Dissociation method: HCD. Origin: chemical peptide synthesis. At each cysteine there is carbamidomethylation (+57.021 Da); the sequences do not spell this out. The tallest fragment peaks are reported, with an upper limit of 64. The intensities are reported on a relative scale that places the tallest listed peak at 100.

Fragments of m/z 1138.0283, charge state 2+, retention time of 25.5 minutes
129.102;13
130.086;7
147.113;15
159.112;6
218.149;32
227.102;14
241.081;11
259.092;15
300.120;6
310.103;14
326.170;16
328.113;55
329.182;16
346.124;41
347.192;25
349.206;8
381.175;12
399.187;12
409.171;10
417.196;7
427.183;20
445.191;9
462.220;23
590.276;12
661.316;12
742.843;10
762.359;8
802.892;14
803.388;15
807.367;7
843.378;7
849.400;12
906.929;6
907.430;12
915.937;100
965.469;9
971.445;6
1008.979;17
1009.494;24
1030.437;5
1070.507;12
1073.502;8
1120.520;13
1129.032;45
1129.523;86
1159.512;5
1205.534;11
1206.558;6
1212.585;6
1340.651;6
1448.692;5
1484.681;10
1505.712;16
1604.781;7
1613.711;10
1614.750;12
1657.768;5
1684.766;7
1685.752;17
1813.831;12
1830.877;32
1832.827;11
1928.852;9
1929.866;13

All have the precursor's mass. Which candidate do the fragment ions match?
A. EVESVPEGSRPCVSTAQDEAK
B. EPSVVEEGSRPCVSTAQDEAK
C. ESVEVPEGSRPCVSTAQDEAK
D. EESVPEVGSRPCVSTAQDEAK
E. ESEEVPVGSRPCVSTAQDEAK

D
Count the b and y ions that match: 22 for A, 20 for B, 22 for C, 28 for D and 23 for E.

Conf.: high
Matched peaks:
ion	m/z
y17++	915.937
precursor-NH3++	1129.523
b3-H2O+	328.113
precursor-H2O++	1129.032
b3+	346.124
y17+	1830.877
y2+	218.149
y3+	347.192
y4+	462.220
b4-H2O+	427.183
y19++	1008.979
b16+	1685.752
internal VPE	326.170
y3-H2O+	329.182
y14+	1505.712
y15++ isotope	803.388
b2+	259.092
y1+	147.113
internal PE	227.102
y15++	802.892
y1-H2O+	129.102
b18+ isotope	1929.866
b17+	1813.831
y5+	590.276
y6+	661.316
b17++	907.430
b15+	1614.750
y8+	849.400
b10+	1070.507
y11+	1205.534
b2-H2O+	241.081
b4+	445.191
y18++	965.469
b18+	1928.852
y20++	1073.502
y7+	762.359
y1-NH3+	130.086
b16++	843.378
a4+	417.196
y15+	1604.781
y17-H2O++	906.929
y13+	1448.692